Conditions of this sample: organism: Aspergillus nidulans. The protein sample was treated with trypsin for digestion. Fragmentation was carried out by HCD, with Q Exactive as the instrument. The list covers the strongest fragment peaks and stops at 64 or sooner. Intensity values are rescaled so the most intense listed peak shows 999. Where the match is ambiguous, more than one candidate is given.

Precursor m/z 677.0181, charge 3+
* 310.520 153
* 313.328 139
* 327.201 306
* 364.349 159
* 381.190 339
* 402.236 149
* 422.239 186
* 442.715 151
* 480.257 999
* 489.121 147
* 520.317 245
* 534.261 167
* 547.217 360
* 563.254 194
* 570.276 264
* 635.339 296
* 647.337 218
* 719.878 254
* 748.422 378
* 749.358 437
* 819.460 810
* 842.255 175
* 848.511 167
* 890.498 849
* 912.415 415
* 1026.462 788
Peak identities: 520.317 y4, 635.339 y5, 748.422 y6, 819.460 y7, 890.498 y8, 381.190 b4, 480.257 b5, 749.358 b8, 912.415 b9, 1026.462 b10, 570.276 b11 2+, 547.217 int(PGDYN)
Proposed sequence: SVHGVPGDYNLAALDYLPK - 99%
Modifications: none
Calculated monoisotopic mass: 2028.0316 Da
Share of listed intensity explained: 71%
Backbone bonds with an ion: 10 of 18
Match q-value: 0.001
Observed mass: 2028.032 Da
Order taken from the database: S1-G4, P6-D8, Y16-K19